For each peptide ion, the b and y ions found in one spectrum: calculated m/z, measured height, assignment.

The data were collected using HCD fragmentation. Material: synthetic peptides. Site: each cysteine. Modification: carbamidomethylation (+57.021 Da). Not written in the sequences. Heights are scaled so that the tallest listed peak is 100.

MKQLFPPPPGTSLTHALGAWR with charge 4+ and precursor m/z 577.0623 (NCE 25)
mz=175.119 int=2 y1+
mz=324.681 int=1 b5++
mz=373.207 int=12 b6++
mz=405.722 int=2 y7++
mz=421.733 int=19 b7++
mz=470.260 int=6 b8++
mz=488.597 int=12 y14+++
mz=489.257 int=4 y4+
mz=501.285 int=2 b4+
mz=520.948 int=14 y15+++
mz=547.297 int=1 b10++
mz=553.298 int=71 y16+++
mz=556.304 int=2 y10++
mz=602.341 int=3 y5+
mz=606.828 int=2 y11++
mz=635.339 int=7 y12++
mz=648.354 int=18 b5+
mz=673.378 int=4 y6+
mz=683.865 int=100 y13++
mz=725.401 int=2 y20+++
mz=732.391 int=74 y14++
mz=745.407 int=7 b6+
mz=780.918 int=38 y15++
mz=810.437 int=2 y7+
mz=829.444 int=10 y16++
mz=842.459 int=2 b7+
mz=911.485 int=2 y8+

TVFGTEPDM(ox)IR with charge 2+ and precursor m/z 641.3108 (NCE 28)
mz=175.119 int=3 y1+
mz=201.123 int=55 b2+
mz=288.203 int=2 y2+
mz=324.163 int=9 y5++
mz=348.192 int=6 b3+
mz=405.213 int=3 b4+
mz=435.238 int=5 y3+
mz=439.208 int=4 y7++
mz=506.261 int=2 b5+
mz=541.253 int=36 y9++
mz=550.265 int=2 y4+
mz=635.304 int=2 b6+
mz=647.318 int=100 y5+
mz=776.361 int=23 y6+
mz=877.408 int=18 y7+
mz=934.430 int=51 y8+
mz=1081.498 int=69 y9+

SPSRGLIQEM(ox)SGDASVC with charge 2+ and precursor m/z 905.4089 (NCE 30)
mz=179.048 int=100 y1+
mz=185.092 int=5 b2+
mz=278.117 int=57 y2+
mz=365.149 int=15 y3+
mz=428.225 int=10 b4+
mz=558.279 int=10 b10++
mz=598.331 int=26 b6+
mz=687.820 int=36 b13++
mz=711.415 int=73 b7+
mz=723.338 int=21 b14++
mz=766.854 int=15 b15++
mz=816.388 int=8 b16++
mz=839.473 int=38 b8+
mz=968.516 int=27 b9+
mz=1115.551 int=18 b10+
mz=1374.632 int=22 b13+
mz=1445.669 int=19 b14+
mz=1532.701 int=14 b15+

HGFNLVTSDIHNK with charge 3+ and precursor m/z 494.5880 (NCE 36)
mz=147.113 int=2 y1+
mz=195.088 int=20 b2+
mz=228.603 int=1 b4++
mz=261.156 int=19 y2+
mz=342.156 int=13 b3+
mz=357.182 int=2 y6++
mz=385.203 int=3 b7++
mz=398.215 int=33 y3+
mz=407.706 int=2 y7++
mz=456.199 int=100 b4+
mz=511.299 int=17 y4+
mz=569.283 int=94 b5+
mz=626.326 int=8 y5+
mz=668.352 int=8 b6+
mz=713.358 int=13 y6+
mz=814.405 int=30 y7+
mz=913.474 int=2 y8+
mz=971.458 int=1 b9+

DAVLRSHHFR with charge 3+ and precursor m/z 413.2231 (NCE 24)
mz=175.119 int=3 y1+
mz=187.071 int=16 b2+
mz=230.127 int=15 y3++
mz=286.140 int=3 b3+
mz=298.656 int=1 y4++
mz=322.187 int=7 y2+
mz=390.212 int=3 b7++
mz=420.223 int=7 y6++
mz=458.741 int=2 b8++
mz=459.246 int=12 y3+
mz=476.765 int=67 y7++
mz=526.299 int=100 y8++
mz=555.325 int=2 b5+
mz=561.818 int=9 y9++
mz=596.305 int=1 y4+
mz=642.357 int=1 b6+
mz=683.337 int=2 y5+
mz=779.416 int=9 b7+

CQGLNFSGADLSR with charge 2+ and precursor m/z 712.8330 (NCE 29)
mz=175.119 int=14 y1+
mz=262.151 int=12 y2+
mz=289.096 int=41 b2+
mz=346.118 int=59 b3+
mz=375.235 int=14 y3+
mz=459.202 int=18 b4+
mz=490.262 int=9 y4+
mz=561.299 int=3 y5+
mz=573.245 int=8 b5+
mz=618.321 int=35 y6+
mz=632.818 int=3 y12++
mz=705.353 int=63 y7+
mz=852.421 int=58 y8+
mz=966.464 int=88 y9+
mz=1079.548 int=21 y10+
mz=1136.569 int=100 y11+

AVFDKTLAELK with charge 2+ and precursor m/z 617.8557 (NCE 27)
mz=147.113 int=19 y1+
mz=171.113 int=24 b2+
mz=260.197 int=32 y2+
mz=318.181 int=5 b3+
mz=389.239 int=5 y3+
mz=401.755 int=3 y7++
mz=433.208 int=5 b4+
mz=459.269 int=5 y8++
mz=460.277 int=8 y4+
mz=532.803 int=100 y9++
mz=573.361 int=5 y5+
mz=582.337 int=19 y10++
mz=662.351 int=3 b6+
mz=674.408 int=24 y6+
mz=775.435 int=3 b7+
mz=802.503 int=19 y7+
mz=846.472 int=5 b8+
mz=917.530 int=24 y8+
mz=975.515 int=22 b9+
mz=1064.599 int=54 y9+
mz=1088.599 int=8 b10+

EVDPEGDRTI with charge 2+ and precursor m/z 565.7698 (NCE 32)
mz=132.102 int=2 y1+
mz=229.118 int=6 b2+
mz=233.150 int=1 y2+
mz=344.145 int=2 b3+
mz=389.251 int=9 y3+
mz=394.201 int=57 y7++
mz=451.714 int=7 y8++
mz=504.278 int=4 y4+
mz=561.299 int=49 y5+
mz=690.342 int=29 y6+
mz=787.394 int=100 y7+
mz=902.421 int=26 y8+

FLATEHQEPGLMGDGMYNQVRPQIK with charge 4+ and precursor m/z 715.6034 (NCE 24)
mz=147.113 int=2 y1+
mz=261.160 int=16 b2+
mz=332.197 int=3 b3+
mz=478.727 int=5 b8++
mz=485.308 int=4 y4+
mz=527.254 int=1 b9++
mz=546.269 int=9 y14+++
mz=555.764 int=8 b10++
mz=573.325 int=5 y9++
mz=612.306 int=16 b11++
mz=635.322 int=28 y17+++
mz=638.845 int=3 y10++
mz=641.409 int=2 y5+
mz=667.356 int=14 y11++
mz=677.827 int=4 b12++
mz=678.336 int=4 y18+++
mz=724.869 int=13 y12++
mz=740.478 int=2 y6+
mz=753.380 int=71 y13++
mz=763.851 int=1 b14++
mz=766.709 int=4 y20+++
mz=792.362 int=1 b15++
mz=809.723 int=1 y21+++
mz=818.900 int=37 y14++
mz=827.405 int=1 b7+
mz=843.406 int=9 y22+++
mz=867.085 int=65 y23+++
mz=867.406 int=100 b23+++
mz=875.442 int=5 y15++
mz=903.953 int=4 y16++
mz=904.779 int=8 y24+++
mz=905.100 int=14 b24+++
mz=952.479 int=16 y17++
mz=956.447 int=15 b8+
mz=982.579 int=2 y8+
mz=1017.001 int=2 y18++
mz=1081.030 int=2 y19++
mz=1110.521 int=10 b10+
mz=1223.605 int=11 b11+

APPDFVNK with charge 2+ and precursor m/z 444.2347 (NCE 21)
mz=169.097 int=38 b2+
mz=261.156 int=2 y2+
mz=360.190 int=9 y6++
mz=408.716 int=64 y7++
mz=507.293 int=3 y4+
mz=622.320 int=2 y5+
mz=719.372 int=100 y6+
mz=816.425 int=2 y7+

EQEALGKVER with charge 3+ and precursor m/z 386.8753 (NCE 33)
mz=175.119 int=33 y1+
mz=258.108 int=5 b2+
mz=266.166 int=11 y4++
mz=294.677 int=47 y5++
mz=304.162 int=24 y2+
mz=351.219 int=39 y6++
mz=386.737 int=24 y7++
mz=403.230 int=75 y3+
mz=451.259 int=6 y8++
mz=531.325 int=17 y4+
mz=588.346 int=100 y5+
mz=701.430 int=17 y6+
mz=772.468 int=6 y7+

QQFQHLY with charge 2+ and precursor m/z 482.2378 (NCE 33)
mz=182.081 int=82 y1+
mz=257.124 int=21 b2+
mz=295.165 int=43 y2+
mz=335.159 int=13 b5++
mz=354.179 int=20 y5++
mz=391.701 int=22 b6++
mz=404.193 int=12 b3+
mz=432.224 int=100 y3+
mz=532.251 int=5 b4+
mz=560.283 int=18 y4+
mz=669.310 int=14 b5+
mz=707.351 int=58 y5+
mz=782.394 int=5 b6+

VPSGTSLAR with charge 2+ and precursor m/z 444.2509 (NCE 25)
mz=197.128 int=6 b2+
mz=394.717 int=100 y8++
mz=446.272 int=2 y4+
mz=547.320 int=1 y5+
mz=604.341 int=7 y6+
mz=691.373 int=25 y7+
mz=788.426 int=9 y8+